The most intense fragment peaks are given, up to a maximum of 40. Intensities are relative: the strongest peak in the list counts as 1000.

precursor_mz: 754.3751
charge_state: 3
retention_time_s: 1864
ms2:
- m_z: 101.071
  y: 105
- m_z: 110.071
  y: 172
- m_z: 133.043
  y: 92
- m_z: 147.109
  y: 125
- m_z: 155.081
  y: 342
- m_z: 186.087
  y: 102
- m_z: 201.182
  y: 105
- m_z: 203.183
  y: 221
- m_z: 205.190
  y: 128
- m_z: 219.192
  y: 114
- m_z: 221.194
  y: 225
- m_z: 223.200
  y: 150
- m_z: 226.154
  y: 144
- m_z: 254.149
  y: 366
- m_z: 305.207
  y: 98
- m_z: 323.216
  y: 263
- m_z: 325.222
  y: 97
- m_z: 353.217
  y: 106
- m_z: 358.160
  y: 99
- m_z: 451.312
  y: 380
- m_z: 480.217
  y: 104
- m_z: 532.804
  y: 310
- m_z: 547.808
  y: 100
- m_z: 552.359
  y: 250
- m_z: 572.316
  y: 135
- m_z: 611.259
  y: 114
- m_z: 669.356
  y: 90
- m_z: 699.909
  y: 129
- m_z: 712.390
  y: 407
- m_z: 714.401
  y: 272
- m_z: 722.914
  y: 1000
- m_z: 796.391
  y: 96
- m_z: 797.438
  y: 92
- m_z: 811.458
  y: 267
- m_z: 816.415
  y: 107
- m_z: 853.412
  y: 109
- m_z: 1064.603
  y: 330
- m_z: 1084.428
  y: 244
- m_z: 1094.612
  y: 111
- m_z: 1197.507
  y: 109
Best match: VQHDMC(+57.02)QGQLPGVVC(+57.02)TK(+304.21), probability 99%
Mods: carbamidomethylation on C6, carbamidomethylation on C15 and an iTRAQ 8-plex tag on K17
Calculated monoisotopic mass: 2260.1069 Da
Matched intensity: 43%
Bond coverage: 8 of 16
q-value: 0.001
Source protein: Putative fibrillin-2-like (C7M84_002386, A0A3R7PW33)
Residues: 173-189
Taxon: Penaeus vannamei
Measured neutral mass: 2260.103 Da
Fragment ions: 101.07: Imm-Q, 110.07: Imm-H, 133.04: Imm-C(cam), 254.15: internal PGV, 353.22: internal PGVV, 451.31: y1, 480.22: b4, 532.80: y7 2+, 552.36: y2, 611.26: b5, 712.39: y3, 811.46: y4, 1064.60: y7, 1084.43: b9, 1197.51: b10

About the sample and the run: Species: Penaeus vannamei. Sample conditions: material: hepatopancreas; treatment: white spot syndrome virus infection; time: 12 h post infection. The peptides result from digestion with trypsin. Acquisition was done on Q Exactive HF.